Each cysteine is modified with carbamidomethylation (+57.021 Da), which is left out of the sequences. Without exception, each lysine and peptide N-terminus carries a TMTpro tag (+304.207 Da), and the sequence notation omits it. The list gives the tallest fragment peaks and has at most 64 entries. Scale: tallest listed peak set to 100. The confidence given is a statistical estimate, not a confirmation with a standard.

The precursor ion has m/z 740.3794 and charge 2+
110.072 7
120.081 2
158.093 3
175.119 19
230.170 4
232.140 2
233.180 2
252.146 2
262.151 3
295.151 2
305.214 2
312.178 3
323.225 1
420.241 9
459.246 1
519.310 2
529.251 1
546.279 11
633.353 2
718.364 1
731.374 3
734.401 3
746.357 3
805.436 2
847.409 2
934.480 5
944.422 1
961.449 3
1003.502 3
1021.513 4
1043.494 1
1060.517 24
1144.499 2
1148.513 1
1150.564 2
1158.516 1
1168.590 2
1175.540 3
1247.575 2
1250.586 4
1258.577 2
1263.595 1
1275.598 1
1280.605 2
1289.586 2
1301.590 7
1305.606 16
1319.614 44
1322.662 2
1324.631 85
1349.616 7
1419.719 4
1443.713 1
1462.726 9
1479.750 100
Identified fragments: y1 +R (175.12); y2 +H (312.18); y3 +F (459.25); y4 +S (546.28); y6 +AE (746.36); y7 +T (847.41); y8 +N (961.45); y9 +V (1060.52); b1 +D (420.24); b2 +V (519.31); b3 +N (633.35); b4 +T (734.40); b5 +A (805.44); b6 +E (934.48); b7 +S (1021.51); b8 +F (1168.59); y1-NH3 (158.09); y2-NH3 (295.15); y4-NH3 (529.25); y8-NH3 (944.42); y9-NH3 (1043.49); b7-H2O (1003.50); b8-H2O (1150.56); precursor-H2O(2+) (731.37); precursor (1479.75); imm H (110.07); imm F (120.08); intact tag (305.21)
Putative IDs:
  DVNTAESFHR (confidence 99%)
Modified residues: only the fixed ones
Chemical formula: C57[13C]7H99N17[15N]2O21
Calculated monoisotopic mass: 1478.7438 Da
Intensity explained: 51%
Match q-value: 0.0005
Protein's organism: Python bivittatus
Precursor neutral mass: 1478.744 Da
Order not shown by the fragments: none

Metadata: The origin of the sample is Python bivittatus. Sample conditions: material: heart ventricle tissue; mixed: pooled feeding timepoints (TMT multiplex). Proteolysis: trypsin. The measurements were made on Q Exactive HF-X. The software merged each recognised isotope cluster into one peak at charge 1.